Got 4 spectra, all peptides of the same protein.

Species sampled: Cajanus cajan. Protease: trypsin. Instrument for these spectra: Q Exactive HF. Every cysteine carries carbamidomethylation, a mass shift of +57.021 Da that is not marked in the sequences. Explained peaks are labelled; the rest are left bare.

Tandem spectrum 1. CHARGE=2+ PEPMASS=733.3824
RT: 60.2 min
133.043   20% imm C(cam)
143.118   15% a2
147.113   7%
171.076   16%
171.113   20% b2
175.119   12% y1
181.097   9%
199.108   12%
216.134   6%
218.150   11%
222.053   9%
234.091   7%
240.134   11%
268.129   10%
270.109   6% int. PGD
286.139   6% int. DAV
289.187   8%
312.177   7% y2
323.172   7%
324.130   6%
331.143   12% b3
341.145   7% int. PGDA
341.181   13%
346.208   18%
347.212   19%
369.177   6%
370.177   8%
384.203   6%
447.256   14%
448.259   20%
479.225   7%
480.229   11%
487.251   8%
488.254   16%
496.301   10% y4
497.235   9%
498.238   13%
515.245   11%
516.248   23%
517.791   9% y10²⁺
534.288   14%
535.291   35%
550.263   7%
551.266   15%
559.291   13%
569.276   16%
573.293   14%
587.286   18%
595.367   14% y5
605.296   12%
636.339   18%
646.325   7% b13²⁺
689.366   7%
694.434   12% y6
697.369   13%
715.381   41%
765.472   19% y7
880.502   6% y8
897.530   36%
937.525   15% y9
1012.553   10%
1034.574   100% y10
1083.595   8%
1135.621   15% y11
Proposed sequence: GLCTPGDAVVALHR
Certainty: near certain, 99%

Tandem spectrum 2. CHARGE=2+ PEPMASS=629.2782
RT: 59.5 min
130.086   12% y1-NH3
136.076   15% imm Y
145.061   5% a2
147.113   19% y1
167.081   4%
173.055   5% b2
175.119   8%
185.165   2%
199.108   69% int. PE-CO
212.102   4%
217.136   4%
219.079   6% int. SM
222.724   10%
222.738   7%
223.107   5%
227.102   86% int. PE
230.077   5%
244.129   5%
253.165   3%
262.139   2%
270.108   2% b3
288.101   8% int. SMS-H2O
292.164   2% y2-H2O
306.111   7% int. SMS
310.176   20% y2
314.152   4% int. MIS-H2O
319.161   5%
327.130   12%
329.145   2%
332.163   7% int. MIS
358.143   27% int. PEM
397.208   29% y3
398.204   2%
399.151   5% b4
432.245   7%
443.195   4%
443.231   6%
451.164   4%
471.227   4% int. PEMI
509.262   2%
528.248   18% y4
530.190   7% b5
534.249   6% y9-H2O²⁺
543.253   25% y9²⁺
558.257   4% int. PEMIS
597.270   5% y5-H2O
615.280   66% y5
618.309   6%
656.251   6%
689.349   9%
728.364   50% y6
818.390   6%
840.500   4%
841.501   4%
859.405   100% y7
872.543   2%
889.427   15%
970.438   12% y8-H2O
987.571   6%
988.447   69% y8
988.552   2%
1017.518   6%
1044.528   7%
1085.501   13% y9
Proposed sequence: GDPEMISMSYK
Certainty: near certain, 99%

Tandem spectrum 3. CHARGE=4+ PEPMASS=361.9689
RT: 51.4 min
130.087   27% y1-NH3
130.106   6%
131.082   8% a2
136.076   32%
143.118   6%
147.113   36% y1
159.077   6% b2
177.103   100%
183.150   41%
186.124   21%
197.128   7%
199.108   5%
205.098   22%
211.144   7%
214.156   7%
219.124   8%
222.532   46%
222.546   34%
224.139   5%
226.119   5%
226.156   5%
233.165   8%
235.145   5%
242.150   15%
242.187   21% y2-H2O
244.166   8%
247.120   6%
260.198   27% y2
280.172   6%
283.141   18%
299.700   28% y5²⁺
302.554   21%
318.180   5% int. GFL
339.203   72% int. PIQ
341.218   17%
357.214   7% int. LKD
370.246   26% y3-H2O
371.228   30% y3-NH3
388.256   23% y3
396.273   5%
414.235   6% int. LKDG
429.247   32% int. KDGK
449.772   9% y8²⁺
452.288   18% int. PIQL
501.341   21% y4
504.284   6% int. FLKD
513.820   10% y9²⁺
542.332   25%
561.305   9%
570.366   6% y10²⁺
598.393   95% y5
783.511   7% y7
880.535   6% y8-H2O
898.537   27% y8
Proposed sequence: TGFLKDGKPIQLK
Certainty: near certain, 99%

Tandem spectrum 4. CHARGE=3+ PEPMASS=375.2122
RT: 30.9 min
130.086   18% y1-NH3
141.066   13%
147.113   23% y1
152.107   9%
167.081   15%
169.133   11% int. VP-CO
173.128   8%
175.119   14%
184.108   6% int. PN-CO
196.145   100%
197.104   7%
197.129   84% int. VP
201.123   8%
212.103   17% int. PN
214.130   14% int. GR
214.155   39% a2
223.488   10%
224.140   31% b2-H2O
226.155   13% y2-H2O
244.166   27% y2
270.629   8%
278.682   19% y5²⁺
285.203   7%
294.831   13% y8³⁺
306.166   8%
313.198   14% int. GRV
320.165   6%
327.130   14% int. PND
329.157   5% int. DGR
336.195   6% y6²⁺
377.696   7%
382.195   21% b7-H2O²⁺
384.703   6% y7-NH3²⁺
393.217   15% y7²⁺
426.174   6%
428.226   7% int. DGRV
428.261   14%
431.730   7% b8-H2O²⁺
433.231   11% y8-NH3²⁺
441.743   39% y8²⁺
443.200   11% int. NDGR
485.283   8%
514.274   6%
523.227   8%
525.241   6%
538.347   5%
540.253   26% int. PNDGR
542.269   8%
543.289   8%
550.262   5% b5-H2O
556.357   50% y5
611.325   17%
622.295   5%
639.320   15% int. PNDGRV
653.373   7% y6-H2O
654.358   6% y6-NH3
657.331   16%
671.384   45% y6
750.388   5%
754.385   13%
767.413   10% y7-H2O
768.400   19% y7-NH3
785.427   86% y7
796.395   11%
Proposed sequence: QLPNDGRVPK
Certainty: near certain, 99%

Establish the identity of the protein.
Pyruvate kinase (KK1_036361, A0A151RI83).

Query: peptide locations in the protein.
QLPNDGRVPK (12-21), TGFLKDGKPIQLK (92-104), GDPEMISMSYK (119-129), GLCTPGDAVVALHR (484-497).

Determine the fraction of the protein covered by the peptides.
The protein has 510 residues and they cover 48 of them (9%).